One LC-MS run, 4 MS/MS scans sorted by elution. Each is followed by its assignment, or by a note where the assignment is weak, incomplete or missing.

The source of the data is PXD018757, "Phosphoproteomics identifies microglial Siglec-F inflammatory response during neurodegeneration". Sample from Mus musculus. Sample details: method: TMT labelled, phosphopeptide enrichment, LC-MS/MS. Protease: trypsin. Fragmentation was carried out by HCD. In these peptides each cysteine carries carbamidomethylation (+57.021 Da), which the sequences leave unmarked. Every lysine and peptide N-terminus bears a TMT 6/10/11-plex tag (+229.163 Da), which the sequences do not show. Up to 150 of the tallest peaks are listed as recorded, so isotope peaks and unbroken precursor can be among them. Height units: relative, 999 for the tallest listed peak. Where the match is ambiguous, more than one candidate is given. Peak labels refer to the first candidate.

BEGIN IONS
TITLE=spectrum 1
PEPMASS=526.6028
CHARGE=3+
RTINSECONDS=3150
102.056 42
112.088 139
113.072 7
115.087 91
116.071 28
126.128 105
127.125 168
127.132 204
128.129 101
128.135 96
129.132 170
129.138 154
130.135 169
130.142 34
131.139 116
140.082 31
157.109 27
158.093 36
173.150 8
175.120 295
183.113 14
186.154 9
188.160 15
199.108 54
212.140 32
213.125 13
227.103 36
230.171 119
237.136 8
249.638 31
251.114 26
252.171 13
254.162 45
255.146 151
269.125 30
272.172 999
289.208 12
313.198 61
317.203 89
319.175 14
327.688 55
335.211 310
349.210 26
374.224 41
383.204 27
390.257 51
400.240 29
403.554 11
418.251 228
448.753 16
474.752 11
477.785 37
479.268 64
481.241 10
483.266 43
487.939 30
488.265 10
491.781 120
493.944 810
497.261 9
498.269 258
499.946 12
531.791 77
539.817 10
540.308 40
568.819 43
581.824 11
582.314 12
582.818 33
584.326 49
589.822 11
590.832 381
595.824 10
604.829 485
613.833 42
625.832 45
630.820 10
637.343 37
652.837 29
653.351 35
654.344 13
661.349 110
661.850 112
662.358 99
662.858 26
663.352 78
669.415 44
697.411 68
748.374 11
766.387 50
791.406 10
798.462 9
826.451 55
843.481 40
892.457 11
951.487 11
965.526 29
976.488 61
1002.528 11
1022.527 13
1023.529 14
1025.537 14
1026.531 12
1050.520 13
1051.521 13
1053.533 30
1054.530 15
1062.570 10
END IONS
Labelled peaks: 175.120: y1 | 272.172: y2 | 498.269: y4 | 249.638: y4^2 | 327.688: y5^2 | 448.753: y7^2 | 317.203: b1 | 418.251: b2 | 157.109: y1-H2O | 158.093: y1-NH3 | 254.162: y2-H2O | 255.146: y2-NH3 | 383.204: y3-H2O | 481.241: y4-NH3 | 637.343: y5-NH3 | 319.175: y5-NH3^2 | 766.387: y6-NH3 | 965.526: y8-H3PO4 | 483.266: y8-H3PO4^2 | 1062.570: y9-H3PO4 | 531.791: y9-H3PO4^2 | 582.314: y10-H3PO4^2 | 400.240: b2-H2O | 584.326: b4-H3PO4 | 697.411: b5-H3PO4 | 826.451: b6-H3PO4 | 491.781: b7-H3PO4^2 | 540.308: b8-H3PO4^2 | 604.829: b9-H3PO4^2 | 653.351: b10-H3PO4^2 | 289.208: a1 | 390.257: a2 | 493.944: precursor-H3PO4^3 | 199.108: internal TP | 227.103: internal PE | 102.056: E immonium | 112.088: R-NH3 immonium | 230.171: cleaved tag | 126.128: tag reporter | 127.125: tag reporter | 127.132: tag reporter | 128.129: tag reporter | 128.135: tag reporter | 129.132: tag reporter | 129.138: tag reporter | 130.135: tag reporter | 130.142: tag reporter | 131.139: tag reporter
Assignment: STPS(+79.97)LERPEPR
P(correct): 99%
Chemical formula: C61[13C]4H110N18[15N]O24P | Precursor mass error: +3.3 ppm | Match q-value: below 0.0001

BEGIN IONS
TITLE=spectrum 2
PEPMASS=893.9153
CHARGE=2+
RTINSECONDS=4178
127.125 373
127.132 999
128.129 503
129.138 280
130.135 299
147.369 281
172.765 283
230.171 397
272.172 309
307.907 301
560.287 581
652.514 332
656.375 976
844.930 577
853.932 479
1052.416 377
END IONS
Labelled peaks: 272.172: y2 | 656.375: y6 | 560.287: b3 | 844.930: precursor-H3PO4^2 | 230.171: cleaved tag | 127.125: tag reporter | 127.132: tag reporter | 128.129: tag reporter | 129.138: tag reporter | 130.135: tag reporter
Assignment: SQDSYPGS(+79.97)PSLSPR
P(correct): 35%
Not ruled out: SQDSY(+79.97)PGSPSLSPR (confidence 10%); SQDS(+79.97)YPGSPSLSPR (confidence 10%)

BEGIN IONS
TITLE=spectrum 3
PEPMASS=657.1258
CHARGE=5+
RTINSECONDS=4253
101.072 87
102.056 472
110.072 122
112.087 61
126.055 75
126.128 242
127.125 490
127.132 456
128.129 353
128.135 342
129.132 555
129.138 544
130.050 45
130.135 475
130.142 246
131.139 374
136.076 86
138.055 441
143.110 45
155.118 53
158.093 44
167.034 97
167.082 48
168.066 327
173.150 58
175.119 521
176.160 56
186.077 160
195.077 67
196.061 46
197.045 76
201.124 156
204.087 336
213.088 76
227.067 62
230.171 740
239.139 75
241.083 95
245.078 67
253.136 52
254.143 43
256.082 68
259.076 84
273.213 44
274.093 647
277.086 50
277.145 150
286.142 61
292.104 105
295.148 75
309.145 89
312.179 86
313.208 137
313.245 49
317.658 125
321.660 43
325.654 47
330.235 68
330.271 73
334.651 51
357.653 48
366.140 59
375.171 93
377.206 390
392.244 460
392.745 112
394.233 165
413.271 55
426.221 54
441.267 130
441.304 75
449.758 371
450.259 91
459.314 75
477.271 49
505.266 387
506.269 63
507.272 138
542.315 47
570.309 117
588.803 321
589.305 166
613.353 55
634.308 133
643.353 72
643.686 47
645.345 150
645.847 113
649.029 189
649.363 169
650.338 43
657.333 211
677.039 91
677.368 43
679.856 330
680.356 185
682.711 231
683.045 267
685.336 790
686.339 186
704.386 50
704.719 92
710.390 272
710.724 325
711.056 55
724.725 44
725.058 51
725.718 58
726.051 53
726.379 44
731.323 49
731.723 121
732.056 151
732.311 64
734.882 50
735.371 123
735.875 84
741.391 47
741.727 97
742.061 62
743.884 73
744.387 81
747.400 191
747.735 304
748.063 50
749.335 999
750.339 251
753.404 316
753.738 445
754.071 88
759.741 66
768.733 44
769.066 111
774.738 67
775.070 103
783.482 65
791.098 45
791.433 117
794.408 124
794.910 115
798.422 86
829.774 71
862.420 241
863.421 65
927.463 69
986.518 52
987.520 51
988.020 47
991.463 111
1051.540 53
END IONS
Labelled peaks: 175.119: y1 | 312.179: y2 | 426.221: y3 | 783.482: y4 | 392.244: y4^2 | 449.758: y5^2 | 507.272: y6^2 | 588.803: y7^2 | 645.345: y8^2 | 377.206: b1 | 505.266: b2 | 634.308: b3 | 749.335: b4 | 862.420: b5 | 991.463: b6 | 158.093: y1-NH3 | 679.856: y9-H3PO4^2 | 743.884: y10-H3PO4^2 | 794.408: y11-H3PO4^2 | 441.267: b2-CH4SO | 570.309: b3-CH4SO | 685.336: b4-CH4SO | 731.323: b4-H2O | 732.311: b4-NH3 | 798.422: b5-CH4SO | 927.463: b6-CH4SO | 477.271: a2 | 101.072: Q immonium | 102.056: E immonium | 110.072: H immonium | 112.087: R-NH3 immonium | 136.076: Y immonium | 230.171: cleaved tag | 126.128: tag reporter | 127.125: tag reporter | 127.132: tag reporter | 128.129: tag reporter | 128.135: tag reporter | 129.132: tag reporter | 129.138: tag reporter | 130.135: tag reporter | 130.142: tag reporter | 131.139: tag reporter | 392.745: y4^2 isotope | 450.259: y5^2 isotope | 506.269: b2 isotope | 589.305: y7^2 isotope | 645.847: y8^2 isotope | 680.356: y9-H3PO4^2 isotope | 686.339: b4-CH4SO isotope | 744.387: y10-H3PO4^2 isotope | 750.339: b4 isotope | 794.910: y11-H3PO4^2 isotope | 863.421: b5 isotope
Assignment: M(+15.99)QEDIEM(+15.99)TKTQS(+79.97)IYDDKNHR
P(correct): 98%
Chemical formula: C126[13C]12H225N33[15N]3O49PS2 | Precursor mass error: +6.5 ppm

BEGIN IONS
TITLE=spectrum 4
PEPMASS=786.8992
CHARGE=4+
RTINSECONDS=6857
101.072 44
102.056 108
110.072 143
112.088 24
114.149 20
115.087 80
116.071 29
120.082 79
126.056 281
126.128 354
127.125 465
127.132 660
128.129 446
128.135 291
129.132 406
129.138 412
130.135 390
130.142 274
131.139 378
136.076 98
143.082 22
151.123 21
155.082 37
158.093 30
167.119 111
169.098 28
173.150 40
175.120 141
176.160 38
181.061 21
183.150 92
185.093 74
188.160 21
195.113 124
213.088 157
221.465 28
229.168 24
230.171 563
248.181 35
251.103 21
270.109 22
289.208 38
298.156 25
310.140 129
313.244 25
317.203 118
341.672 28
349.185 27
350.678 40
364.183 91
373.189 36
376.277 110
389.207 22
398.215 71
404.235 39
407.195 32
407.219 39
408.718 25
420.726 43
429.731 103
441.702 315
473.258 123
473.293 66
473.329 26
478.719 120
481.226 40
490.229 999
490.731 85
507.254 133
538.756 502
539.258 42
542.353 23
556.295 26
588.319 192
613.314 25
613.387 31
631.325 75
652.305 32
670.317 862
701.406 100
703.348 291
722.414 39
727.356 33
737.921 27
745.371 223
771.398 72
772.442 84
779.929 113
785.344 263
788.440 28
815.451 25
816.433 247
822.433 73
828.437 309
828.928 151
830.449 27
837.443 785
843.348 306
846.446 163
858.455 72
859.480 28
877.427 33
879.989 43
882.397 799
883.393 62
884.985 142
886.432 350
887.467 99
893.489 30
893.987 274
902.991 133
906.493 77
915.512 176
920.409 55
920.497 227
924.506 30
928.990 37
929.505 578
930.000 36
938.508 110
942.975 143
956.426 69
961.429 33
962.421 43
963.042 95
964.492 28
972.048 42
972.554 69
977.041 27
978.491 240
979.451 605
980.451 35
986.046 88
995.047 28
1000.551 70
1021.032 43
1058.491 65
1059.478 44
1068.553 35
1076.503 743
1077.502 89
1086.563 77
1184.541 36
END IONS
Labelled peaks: 175.120: y1 | 349.185: y3 | 507.254: y5 | 670.317: y6 | 882.397: y8 | 441.702: y8^2 | 979.451: y9 | 490.229: y9^2 | 1076.503: y10 | 538.756: y10^2 | 317.203: b1 | 404.235: b2 | 843.348: b6 | 956.426: b7 | 1184.541: b9 | 771.398: b10^2 | 886.432: b12^2 | 942.975: b13^2 | 978.491: b14^2 | 158.093: y1-NH3 | 652.305: y6-H2O | 962.421: y9-NH3 | 481.226: y9-H2O^2 | 1058.491: y10-H2O | 1059.478: y10-NH3 | 473.258: b3-H3PO4 | 631.325: b5-H3PO4 | 745.371: b6-H3PO4 | 858.455: b7-H3PO4 | 1086.563: b9-H3PO4 | 722.414: b10-H3PO4^2 | 779.929: b11-H3PO4^2 | 837.443: b12-H3PO4^2 | 877.427: b12-H2O^2 | 893.987: b13-H3PO4^2 | 929.505: b14-H3PO4^2 | 986.046: b15-H3PO4^2 | 289.208: a1 | 167.119: internal PP-CO | 185.093: internal PD-CO | 195.113: internal PP | 213.088: internal PD | 310.140: internal PPD | 407.195: internal PPPD | 473.293: internal DK | 588.319: internal DKD | 701.406: internal LDKD | 703.348: internal DKDD | 112.088: R-NH3 immonium | 136.076: Y immonium | 230.171: cleaved tag | 126.128: tag reporter | 127.125: tag reporter | 127.132: tag reporter | 128.129: tag reporter | 128.135: tag reporter | 129.132: tag reporter | 129.138: tag reporter | 130.135: tag reporter | 130.142: tag reporter | 131.139: tag reporter | 490.731: y9^2 isotope | 539.258: y10^2 isotope | 883.393: y8 isotope | 930.000: b14-H3PO4^2 isotope | 980.451: y9 isotope | 1077.502: y10 isotope
Assignment: SSS(+79.97)TGNLLDKDDLALPPPDYGTSSR
P(correct): 70%
Not ruled out: SSST(+79.97)GNLLDKDDLALPPPDYGTSSR (confidence 20%); SS(+79.97)STGNLLDKDDLALPPPDYGTSSR (confidence 5%)